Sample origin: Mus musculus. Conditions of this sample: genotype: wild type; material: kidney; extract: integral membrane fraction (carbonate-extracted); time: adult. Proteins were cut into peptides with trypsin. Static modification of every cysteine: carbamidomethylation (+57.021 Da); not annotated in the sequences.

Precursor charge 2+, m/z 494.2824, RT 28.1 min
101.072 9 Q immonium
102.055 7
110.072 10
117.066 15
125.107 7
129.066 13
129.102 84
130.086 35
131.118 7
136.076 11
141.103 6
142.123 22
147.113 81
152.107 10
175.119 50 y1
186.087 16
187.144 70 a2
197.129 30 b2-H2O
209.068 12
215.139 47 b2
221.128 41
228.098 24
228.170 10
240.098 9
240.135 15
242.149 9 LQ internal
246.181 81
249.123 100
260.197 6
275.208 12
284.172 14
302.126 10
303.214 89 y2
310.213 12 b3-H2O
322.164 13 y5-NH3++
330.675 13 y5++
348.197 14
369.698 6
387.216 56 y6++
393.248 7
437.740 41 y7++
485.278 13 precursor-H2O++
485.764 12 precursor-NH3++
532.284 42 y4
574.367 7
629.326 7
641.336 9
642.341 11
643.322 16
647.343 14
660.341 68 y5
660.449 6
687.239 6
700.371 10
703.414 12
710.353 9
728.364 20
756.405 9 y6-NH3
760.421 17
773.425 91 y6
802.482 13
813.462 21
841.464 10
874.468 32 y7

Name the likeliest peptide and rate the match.
LTLQNDKR (99%)

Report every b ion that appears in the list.
b2.